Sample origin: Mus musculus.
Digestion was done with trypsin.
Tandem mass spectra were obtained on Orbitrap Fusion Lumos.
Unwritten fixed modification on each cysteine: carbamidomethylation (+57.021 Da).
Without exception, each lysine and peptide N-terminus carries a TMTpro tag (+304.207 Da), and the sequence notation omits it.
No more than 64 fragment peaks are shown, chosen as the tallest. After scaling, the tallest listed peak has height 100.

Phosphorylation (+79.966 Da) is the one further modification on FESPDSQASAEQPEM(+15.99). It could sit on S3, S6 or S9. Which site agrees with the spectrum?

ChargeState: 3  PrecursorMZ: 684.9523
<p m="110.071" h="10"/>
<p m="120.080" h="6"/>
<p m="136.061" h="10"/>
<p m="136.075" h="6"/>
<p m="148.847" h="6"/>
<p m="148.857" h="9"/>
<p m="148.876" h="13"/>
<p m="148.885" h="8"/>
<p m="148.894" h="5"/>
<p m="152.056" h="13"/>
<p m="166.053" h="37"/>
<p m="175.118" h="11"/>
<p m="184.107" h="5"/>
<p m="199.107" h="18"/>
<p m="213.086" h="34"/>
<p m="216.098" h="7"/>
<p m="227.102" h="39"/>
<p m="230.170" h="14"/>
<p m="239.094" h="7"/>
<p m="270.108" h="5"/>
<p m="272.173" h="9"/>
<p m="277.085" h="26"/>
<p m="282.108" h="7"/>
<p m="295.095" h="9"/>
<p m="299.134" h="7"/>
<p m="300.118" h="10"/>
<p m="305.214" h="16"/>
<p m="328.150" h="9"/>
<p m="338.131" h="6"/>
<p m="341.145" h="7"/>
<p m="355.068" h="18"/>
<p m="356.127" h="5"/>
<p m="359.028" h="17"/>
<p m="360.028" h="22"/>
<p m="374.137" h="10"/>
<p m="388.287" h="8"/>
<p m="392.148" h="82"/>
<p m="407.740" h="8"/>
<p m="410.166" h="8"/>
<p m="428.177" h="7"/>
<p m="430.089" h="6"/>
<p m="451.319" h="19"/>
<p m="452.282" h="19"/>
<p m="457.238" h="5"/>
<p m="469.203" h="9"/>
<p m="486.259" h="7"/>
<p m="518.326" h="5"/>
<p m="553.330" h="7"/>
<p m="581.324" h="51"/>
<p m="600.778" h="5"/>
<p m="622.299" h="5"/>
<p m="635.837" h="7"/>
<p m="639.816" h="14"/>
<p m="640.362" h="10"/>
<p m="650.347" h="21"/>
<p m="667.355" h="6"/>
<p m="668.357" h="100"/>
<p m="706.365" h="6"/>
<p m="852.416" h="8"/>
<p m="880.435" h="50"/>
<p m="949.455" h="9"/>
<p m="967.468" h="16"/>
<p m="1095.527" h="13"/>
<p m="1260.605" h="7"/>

Position of the modification: S9. Written out: FESPDSQAS(+79.97)AEQPEM(+15.99). On the basis of b6 at 967.468 and b7 at 1095.527, the site that fits is S9, not S6. The ion evidence from b3 at 668.357, b5 at 880.435 and b6 at 967.468 matches a modified S9 and not a modification on S3.

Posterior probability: 0.99
Explained peaks: imm. F 120.08 | y1 166.05 | internal-PE-CO 199.11 | internal-PD 213.09 | internal-SQ 216.10 | internal-PE 227.10 | y2-H2O 277.09 | internal-SPD-H2O 282.11 | y2 295.10 | internal-SPD 300.12 | cleaved tag 305.21 | y3-CH4SO 328.15 | y3-H2O 374.14 | y3 392.15 | internal-PDSQ 428.18 | b1 452.28 | a2 553.33 | b2 581.32 | a3 640.36 | b3-H2O 650.35 | b3 668.36 | b5 880.44 | b6-H2O 949.46 | b6 967.47 | b7 1095.53